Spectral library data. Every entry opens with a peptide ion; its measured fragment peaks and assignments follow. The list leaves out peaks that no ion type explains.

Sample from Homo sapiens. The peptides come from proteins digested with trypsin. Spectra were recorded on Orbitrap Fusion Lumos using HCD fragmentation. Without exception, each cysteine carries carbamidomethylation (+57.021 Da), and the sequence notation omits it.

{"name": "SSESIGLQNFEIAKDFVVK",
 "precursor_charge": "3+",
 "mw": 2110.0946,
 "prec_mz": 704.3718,
 "peak_list": [[157.061, 839, "b2-18"], [173.128, 516, "y3^2+"], [175.071, 1237, "b2"], [199.071, 786, "internal-SE-18"], [201.123, 541, "internal-SI"], [217.081, 1107, "internal-SE"], [242.149, 403, "internal-LQ"], [246.181, 1109, "y2"], [286.103, 2255, "b3-18"], [304.114, 1257, "b3"], [373.135, 2580, "b4-18"], [391.146, 973, "b4"], [486.220, 779, "b5-18"], [492.317, 724, "y4"], [607.345, 806, "y5"], [655.358, 755, "y11^2+"], [710.387, 542, "y12-18^2+"], [710.880, 1923, "y12-17^2+"], [719.389, 1739, "y12^2+"], [775.930, 1324, "y13^2+"], [776.432, 1728, "y13^2+ iso1"], [795.931, 857, "y14-17^2+"], [804.442, 10000, "y14^2+"], [806.474, 1352, "y7"], [860.984, 2354, "y15^2+"], [861.486, 2865, "y15^2+ iso1"], [904.502, 2551, "y16^2+"], [905.001, 3155, "y16^2+ iso1"], [919.562, 1783, "y8"], [960.011, 363, "y17-18^2+"], [960.515, 886, "y17-17^2+"], [969.021, 1402, "y17^2+"], [1048.601, 1765, "y9"], [1195.666, 860, "y10"], [1309.714, 1419, "y11"]]}
Estimated confidence: 99%

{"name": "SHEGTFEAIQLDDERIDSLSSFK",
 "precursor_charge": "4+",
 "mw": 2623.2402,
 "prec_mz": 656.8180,
 "peak_list": [[214.155, 287, "internal-IQ-28"], [225.098, 778, "b2"], [242.150, 693, "internal-IQ"], [277.118, 369, "internal-FE"], [294.181, 952, "y2"], [354.141, 588, "b3"], [381.213, 636, "y3"], [385.659, 269, "b7-18^2+"], [394.664, 609, "b7^2+"], [421.178, 419, "b8-18^2+"], [430.183, 916, "b8^2+"], [468.245, 963, "y4"], [486.725, 268, "b9^2+"], [494.199, 748, "b5-18"], [512.210, 957, "b5"], [526.790, 337, "y9^2+"], [591.312, 2708, "y10^2+"], [631.284, 358, "a6"], [641.267, 887, "b6-18"], [648.825, 1630, "y11^2+"], [659.278, 1769, "b6"], [668.362, 955, "y6"], [706.339, 3904, "y12^2+"], [753.875, 343, "y13-18^2+"], [760.327, 365, "a7"], [762.880, 7598, "y13^2+"], [770.311, 467, "b7-18"], [783.390, 471, "y7"], [788.321, 4548, "b7"], [817.904, 2124, "y14-18^2+"], [818.400, 5537, "y14-17^2+"], [826.910, 8989, "y14^2+"], [831.361, 798, "a8"], [841.347, 1425, "b8-18"], [859.358, 10000, "b8"], [883.452, 1978, "y15^2+"], [896.474, 337, "y8"], [918.970, 1182, "y16^2+"], [944.442, 385, "a9"], [954.431, 254, "b9-18"], [972.442, 1486, "b9"], [1100.497, 694, "b10"], [1181.616, 299, "y10"], [1411.668, 254, "y12"]]}
Estimated confidence: 99%

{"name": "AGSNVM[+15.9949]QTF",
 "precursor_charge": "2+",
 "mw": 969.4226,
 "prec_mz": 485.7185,
 "peak_list": [[101.071, 3135, "a2"], [104.053, 1481, "M immonium"], [120.081, 9619, "F immonium"], [129.066, 3188, "b2"], [166.086, 10000, "y1"], [216.098, 1896, "b3"], [267.134, 3142, "y2"], [377.150, 2249, "internal-M[+15.9949]QT"], [401.215, 1534, "a5"], [412.182, 1469, "b5-17"], [429.208, 1816, "b5"]]}
Estimated confidence: 99%